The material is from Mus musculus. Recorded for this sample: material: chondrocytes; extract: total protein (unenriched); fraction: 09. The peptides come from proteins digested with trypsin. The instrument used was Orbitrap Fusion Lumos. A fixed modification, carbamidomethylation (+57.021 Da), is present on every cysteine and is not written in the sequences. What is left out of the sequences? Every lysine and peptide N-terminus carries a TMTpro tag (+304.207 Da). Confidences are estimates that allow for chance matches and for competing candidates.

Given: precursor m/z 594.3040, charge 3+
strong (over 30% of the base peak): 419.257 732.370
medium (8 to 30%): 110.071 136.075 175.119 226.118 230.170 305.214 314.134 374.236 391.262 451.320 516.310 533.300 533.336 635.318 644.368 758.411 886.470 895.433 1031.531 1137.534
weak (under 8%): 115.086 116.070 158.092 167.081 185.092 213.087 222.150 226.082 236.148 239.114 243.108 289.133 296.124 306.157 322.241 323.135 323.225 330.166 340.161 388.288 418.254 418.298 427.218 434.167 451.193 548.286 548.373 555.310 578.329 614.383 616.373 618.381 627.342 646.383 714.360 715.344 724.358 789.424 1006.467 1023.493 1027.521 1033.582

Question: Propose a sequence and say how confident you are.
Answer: {"NPQNQYPSELMR": "99%"}

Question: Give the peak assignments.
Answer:
419.257,b1
732.370,y6
136.075,imm(Y)
895.433,y7
644.368,b3
175.119,y1
516.310,b2
635.318,y5
305.214,cleaved tag
758.411,b4
1031.531,b6-H2O
226.118,int. PQ
1137.534,y9
314.134,int. PSE
886.470,b5
391.262,a1
427.218,int. PSEL
296.124,int. PSE-H2O
715.344,y6-NH3
1023.493,y8
627.342,b3-NH3
243.108,int. QN
340.161,int. PQN
185.092,int. PS
616.373,a3
548.286,y4
289.133,y2-NH3
306.157,y2
714.360,y6-H2O
1006.467,y8-NH3
330.166,int. SEL
158.092,y1-NH3
167.081,int. PS-H2O

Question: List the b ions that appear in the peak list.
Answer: b1, b2, b3, b4 and b5.